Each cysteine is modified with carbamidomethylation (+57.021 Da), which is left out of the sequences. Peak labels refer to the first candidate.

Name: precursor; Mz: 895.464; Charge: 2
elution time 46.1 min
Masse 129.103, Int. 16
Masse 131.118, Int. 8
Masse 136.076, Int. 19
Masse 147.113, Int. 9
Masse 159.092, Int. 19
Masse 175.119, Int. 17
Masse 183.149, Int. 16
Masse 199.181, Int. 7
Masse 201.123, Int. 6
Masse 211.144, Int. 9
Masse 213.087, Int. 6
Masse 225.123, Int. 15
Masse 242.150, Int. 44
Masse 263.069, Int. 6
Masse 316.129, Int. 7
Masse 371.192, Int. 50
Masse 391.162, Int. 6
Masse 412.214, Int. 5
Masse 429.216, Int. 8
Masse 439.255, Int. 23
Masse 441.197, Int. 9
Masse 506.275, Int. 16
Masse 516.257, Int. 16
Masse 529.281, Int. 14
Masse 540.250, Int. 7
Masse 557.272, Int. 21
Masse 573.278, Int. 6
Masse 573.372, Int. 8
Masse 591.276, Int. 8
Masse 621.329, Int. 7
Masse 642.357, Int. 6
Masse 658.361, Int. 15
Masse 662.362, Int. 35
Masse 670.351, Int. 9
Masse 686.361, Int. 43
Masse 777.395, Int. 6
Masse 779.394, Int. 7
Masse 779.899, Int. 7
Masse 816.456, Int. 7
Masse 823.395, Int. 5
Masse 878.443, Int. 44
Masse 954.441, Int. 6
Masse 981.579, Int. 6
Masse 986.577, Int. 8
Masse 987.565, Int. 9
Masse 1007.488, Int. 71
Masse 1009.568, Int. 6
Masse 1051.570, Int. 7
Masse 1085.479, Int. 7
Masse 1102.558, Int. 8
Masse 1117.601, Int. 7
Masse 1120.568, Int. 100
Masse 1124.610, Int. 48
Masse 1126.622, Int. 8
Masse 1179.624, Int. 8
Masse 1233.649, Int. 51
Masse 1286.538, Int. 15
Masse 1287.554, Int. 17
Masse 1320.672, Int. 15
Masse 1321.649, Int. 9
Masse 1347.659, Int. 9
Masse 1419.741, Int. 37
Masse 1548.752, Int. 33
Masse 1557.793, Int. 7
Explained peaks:
ion	m/z
y1	175.119
y4	506.275
y6	662.362
y7	777.395
y8	878.443
y9	1007.488
y10	1120.568
y11	1233.649
y12	1419.741
y13	1548.752
b2	242.150
b3	371.192
b4	557.272
b5	670.351
y10-H2O	1102.558
b2-NH3	225.123
b4-NH3	540.250
a5	642.357
SL internal	201.123
EW internal	316.129
EWI internal	429.216
immonium W	159.092
Peptide candidates:
* LQEWILETDGVSLMR [0.99]
Modifications: none
Elemental formula: C79H128N20O25S
Theoretical neutral mass: 1788.9080 Da
Intensity explained: 56%
Backbone bonds with an ion: 10 of 14
Species: Homo sapiens
Residues the ladder does not order: L1-Q2, G10-V11, S12-M14

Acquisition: The sample is from Homo sapiens. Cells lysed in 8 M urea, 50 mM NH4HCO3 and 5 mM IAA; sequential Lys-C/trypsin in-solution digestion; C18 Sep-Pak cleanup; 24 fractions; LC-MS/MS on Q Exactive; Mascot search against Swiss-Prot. Sample details: run type: fraction series; strain: Hep3B; material: cells; health: hepatocellular carcinoma; method: Q Exactive, data-dependent LC-MS/MS; fraction: fraction 10. Fragmentation = HCD.